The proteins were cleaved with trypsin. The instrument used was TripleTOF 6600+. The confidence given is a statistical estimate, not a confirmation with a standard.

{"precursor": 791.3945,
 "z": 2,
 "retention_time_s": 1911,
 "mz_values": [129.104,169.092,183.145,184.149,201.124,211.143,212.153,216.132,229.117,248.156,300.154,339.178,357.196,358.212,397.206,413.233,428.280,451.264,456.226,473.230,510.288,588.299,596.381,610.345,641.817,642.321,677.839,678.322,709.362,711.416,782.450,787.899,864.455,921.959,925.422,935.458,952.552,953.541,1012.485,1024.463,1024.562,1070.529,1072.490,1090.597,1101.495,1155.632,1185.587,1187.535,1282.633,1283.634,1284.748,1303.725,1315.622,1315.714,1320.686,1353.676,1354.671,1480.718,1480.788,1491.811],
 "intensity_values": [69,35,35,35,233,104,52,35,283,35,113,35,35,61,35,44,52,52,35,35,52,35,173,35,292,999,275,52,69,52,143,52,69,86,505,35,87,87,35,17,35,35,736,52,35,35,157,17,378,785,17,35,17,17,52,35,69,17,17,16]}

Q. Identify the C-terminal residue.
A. Arginine (R).

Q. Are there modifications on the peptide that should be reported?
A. No, nothing to report.

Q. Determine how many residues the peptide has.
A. Length: 13 residues.

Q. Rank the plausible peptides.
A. DLAPLFSEEELYR - near certain

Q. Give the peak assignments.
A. 451.26 = y3; 925.42 = y7; 1072.49 = y8; 1185.59 = y9; 1282.63 = y10; 641.82 = y10²⁺; 1353.68 = y11; 229.12 = b2; 300.15 = b3; 397.21 = b4; 510.29 = b5; 201.12 = a2; 211.14 = internal PL; 358.21 = internal PLF

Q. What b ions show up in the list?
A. b2, b3, b4 and b5.

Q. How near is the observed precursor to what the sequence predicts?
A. The m/z calculates to 791.3934, so the error is +1.4 ppm.

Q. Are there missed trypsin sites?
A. The peptide contains none.

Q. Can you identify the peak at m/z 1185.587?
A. That peak, m/z 1185.587, is y9: the last 9 residues (LFSEEELYR), charge 1+.